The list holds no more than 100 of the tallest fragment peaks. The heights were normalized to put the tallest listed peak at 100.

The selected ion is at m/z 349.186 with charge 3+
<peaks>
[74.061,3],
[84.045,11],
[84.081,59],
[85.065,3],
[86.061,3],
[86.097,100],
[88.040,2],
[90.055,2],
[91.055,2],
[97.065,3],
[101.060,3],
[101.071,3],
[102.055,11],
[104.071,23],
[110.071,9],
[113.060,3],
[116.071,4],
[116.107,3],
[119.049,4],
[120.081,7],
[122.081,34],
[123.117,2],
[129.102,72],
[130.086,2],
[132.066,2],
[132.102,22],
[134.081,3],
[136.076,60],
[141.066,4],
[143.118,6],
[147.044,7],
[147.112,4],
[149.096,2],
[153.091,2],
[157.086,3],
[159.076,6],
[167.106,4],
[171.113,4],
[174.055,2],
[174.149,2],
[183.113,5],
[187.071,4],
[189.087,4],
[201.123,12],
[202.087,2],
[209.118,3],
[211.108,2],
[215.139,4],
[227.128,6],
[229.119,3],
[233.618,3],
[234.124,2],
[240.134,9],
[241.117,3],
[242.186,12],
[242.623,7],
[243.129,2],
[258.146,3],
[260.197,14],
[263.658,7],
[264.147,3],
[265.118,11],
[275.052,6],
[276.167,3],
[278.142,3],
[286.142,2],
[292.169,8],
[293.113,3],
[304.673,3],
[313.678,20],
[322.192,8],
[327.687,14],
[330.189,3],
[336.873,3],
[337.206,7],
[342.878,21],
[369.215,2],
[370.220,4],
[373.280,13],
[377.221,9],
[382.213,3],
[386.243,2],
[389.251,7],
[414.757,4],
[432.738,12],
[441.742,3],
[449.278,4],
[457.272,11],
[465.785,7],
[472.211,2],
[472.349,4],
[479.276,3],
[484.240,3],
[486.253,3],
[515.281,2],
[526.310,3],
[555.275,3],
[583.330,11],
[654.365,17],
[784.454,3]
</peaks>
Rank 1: YEVAGHLRT (prob. 0.99)
PTMs: none
Formula: C46H72N14O14
Matched intensity: 35%
Bond coverage: 7 of 8
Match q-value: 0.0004
Species: Homo sapiens
Measured neutral mass: 1044.536 Da
Peak labels: 86.10 imm L/I, 136.08 imm Y, 654.37 y6, 327.69 y6++, 432.74 y8-H2O++, 583.33 y5, 84.05 imm E-H2O, 102.06 y1-H2O, 265.12 a2, 377.22 y7++, 110.07 imm H, 292.17 y5++, 389.25 y3, 263.66 y4++, 526.31 y4, 293.11 b2, 74.06 imm T, 441.74 y8++, 276.17 y2

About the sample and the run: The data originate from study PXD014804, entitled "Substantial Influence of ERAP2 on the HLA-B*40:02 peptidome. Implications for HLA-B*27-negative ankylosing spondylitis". The sample was taken from Homo sapiens. Recorded for this sample: strain: HMy2.C1R transfected with HLA-B*40:02; material: B lymphoblastoid cells; extract: HLA class I-bound peptides (W6/32 immunoaffinity, acid elution). The peptides under study were measured in the absence of a protease digestion step. These are HCD spectra acquired on Q Exactive.